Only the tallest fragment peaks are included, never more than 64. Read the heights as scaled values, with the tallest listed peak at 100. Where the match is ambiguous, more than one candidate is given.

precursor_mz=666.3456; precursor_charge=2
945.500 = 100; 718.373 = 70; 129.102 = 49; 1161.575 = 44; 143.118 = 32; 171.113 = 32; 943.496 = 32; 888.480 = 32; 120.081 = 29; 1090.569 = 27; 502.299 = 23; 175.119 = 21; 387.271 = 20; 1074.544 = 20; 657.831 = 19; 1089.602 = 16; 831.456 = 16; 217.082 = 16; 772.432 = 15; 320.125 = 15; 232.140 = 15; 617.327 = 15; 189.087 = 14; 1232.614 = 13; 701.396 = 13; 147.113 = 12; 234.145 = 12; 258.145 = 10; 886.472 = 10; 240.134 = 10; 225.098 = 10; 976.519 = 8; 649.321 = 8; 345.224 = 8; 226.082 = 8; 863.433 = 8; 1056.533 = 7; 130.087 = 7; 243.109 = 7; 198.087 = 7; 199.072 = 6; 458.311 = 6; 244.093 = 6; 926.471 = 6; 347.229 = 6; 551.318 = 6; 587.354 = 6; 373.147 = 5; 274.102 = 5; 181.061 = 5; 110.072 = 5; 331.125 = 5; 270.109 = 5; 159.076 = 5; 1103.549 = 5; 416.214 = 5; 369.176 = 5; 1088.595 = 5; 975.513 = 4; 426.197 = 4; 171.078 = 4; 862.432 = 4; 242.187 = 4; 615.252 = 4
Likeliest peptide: VASEGGITDDLVR
Posterior probability: 0.99
Other contenders: none
Modified residues: none
Precursor error: +2.8 ppm
Explained intensity: 59%
Bonds covered: 11 of 12
Source protein: Alanine racemase (alr, A0AAI8MM33)
Residues: 200-212
Species: Helicobacter cinaedi
Precursor neutral mass: 1330.677 Da
Interpreted peaks:
y9+: 945.500
y6+: 718.373
y11+: 1161.575
a2+: 143.118
b2+: 171.113
y8+: 888.480
y4+: 502.299
y1+: 175.119
y3+: 387.271
y10+: 1074.544
precursor-NH3++: 657.831
y7+: 831.456
internal SE: 217.082
y5+: 617.327
internal SE-CO: 189.087
y12+: 1232.614
b3+: 258.145
b3-H2O+: 240.134
internal EGG-H2O: 226.082
y10-H2O+: 1056.533
internal SE-H2O: 199.072
internal EGG: 244.093
internal SEG: 274.102
internal SEGG: 331.125
internal AS: 159.076
b4-H2O+: 369.176
b5-H2O+: 426.197

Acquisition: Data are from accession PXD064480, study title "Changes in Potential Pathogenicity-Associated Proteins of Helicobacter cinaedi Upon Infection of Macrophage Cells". Derived from Helicobacter cinaedi CCUG 18818 = ATCC BAA-847. Conditions of this sample: strain: ATCC BAA-847. Protease: trypsin. Tandem mass spectra were obtained on Q Exactive HF.